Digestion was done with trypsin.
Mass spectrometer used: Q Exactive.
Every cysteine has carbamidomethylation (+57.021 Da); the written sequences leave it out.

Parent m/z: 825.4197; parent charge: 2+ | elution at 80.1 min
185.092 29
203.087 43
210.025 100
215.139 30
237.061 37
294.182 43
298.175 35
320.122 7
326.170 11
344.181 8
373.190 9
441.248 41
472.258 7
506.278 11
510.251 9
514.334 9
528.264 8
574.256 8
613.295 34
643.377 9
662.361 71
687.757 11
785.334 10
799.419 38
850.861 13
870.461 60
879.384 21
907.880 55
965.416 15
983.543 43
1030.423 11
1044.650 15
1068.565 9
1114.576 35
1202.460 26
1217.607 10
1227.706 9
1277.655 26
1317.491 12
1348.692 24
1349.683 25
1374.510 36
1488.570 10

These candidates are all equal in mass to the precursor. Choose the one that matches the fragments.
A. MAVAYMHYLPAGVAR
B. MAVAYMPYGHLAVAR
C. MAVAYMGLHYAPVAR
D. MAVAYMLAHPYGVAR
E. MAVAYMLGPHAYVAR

Candidate D. The counts of b and y ions that match are 6 for A, 6 for B, 6 for C, 9 for D and 7 for E.

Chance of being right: 99%
What each peak is:
m/z 203.087: b2+
m/z 373.190: b4+
m/z 662.361: y6+
m/z 799.419: y7+
m/z 870.461: y8+
m/z 983.543: y9+
m/z 1114.576: y10+
m/z 1277.655: y11+
m/z 1348.692: y12+